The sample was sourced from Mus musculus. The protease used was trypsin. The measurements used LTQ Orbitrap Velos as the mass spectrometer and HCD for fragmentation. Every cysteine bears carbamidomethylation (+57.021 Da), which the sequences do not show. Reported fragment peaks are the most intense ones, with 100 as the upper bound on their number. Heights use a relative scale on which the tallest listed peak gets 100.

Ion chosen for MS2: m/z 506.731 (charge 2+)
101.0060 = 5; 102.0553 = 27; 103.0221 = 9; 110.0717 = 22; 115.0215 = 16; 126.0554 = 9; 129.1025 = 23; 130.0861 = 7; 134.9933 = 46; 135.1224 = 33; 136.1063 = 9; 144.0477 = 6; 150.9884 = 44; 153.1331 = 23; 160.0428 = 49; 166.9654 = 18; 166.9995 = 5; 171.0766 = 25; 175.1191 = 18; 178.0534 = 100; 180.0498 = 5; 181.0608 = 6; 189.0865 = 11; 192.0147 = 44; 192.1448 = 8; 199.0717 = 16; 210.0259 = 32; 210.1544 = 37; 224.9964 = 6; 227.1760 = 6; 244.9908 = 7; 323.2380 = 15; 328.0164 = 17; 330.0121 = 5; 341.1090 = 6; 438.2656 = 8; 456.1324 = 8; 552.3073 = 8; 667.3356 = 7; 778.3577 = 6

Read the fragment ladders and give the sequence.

The precursor, m/z 506.731 with charge state 2+, has neutral mass 1011.447 Da.

Stepping through the y ions from the C-terminus, beginning from water plus a proton (19.018):
y1 153.1331: +134.1153 = K(+6.02)
y2 210.1544: +57.0213 = G
y3 323.2380: +113.0836 = L/I
y4 438.2656: +115.0276 = D
y5 552.3073: +114.0417 = N
y6 667.3356: +115.0283 = D
What remains between the final y ion and the whole peptide (MH+)? 345.12 = a stretch that the mass alone does not identify

So far the sequence reads <345.12>DNDLGK(+6.02), with masses in place of the unread parts. Mass does not tell L from I, so L stands for either.

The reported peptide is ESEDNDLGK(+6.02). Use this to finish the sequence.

345.12 = ESE (calculated 345.117)
Total: 1011.445 Da calculated, 1011.447 Da from the precursor.

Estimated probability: 99%
Fragment ions: 102.0553 (a1), 135.1224 (y1-H2O), 136.1063 (y1-NH3), 153.1331 (y1), 189.0865 (a2), 192.1448 (y2-H2O), 199.0717 (b2-H2O), 210.1544 (y2), 323.2380 (y3), 438.2656 (y4), 552.3073 (y5), 667.3356 (y6)